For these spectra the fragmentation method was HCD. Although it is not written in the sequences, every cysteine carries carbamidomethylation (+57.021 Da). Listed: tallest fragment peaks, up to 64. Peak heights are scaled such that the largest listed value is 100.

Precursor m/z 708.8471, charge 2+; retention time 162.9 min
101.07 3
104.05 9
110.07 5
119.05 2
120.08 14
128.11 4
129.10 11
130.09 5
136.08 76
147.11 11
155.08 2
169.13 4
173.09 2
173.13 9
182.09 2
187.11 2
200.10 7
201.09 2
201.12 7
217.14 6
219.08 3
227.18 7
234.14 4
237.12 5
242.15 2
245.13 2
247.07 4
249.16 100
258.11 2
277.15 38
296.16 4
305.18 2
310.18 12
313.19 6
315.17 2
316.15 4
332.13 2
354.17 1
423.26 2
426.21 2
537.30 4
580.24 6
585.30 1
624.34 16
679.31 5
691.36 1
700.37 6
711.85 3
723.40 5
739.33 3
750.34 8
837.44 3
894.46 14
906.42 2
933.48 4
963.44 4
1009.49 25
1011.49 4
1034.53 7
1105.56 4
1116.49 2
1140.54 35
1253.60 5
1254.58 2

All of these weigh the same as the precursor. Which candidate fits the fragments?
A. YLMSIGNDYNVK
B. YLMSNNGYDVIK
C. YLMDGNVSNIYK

The answer is C, YLMDGNVSNIYK.

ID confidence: secure, 99%
Peak labels:
| m/z | ion |
|---|---|
| 104.05 | imm(M) |
| 129.10 | y_1-H2O |
| 130.09 | y_1-NH3 |
| 136.08 | imm(Y) |
| 147.11 | y_1 |
| 187.11 | internal VS |
| 217.14 | internal LM-CO |
| 219.08 | internal MD-CO |
| 245.13 | internal LM |
| 247.07 | internal MD |
| 249.16 | a_2 |
| 277.15 | b_2 |
| 310.18 | y_2 |
| 315.17 | internal SNI |
| 423.26 | y_3 |
| 537.30 | y_4 |
| 580.24 | b_5 |
| 624.34 | y_5 |
| 723.40 | y_6 |
| 837.44 | y_7 |
| 894.46 | y_8 |
| 1009.49 | y_9 |
| 1140.54 | y_10 |
Probably mixed in: VTDVAYSHDGAFLAVCDASK (3+, m/z 709.33): b_2 201.12, y_2 234.14, y_3 305.18, b_3 316.15, y_6 679.31, y_7 750.34, b_11 1116.49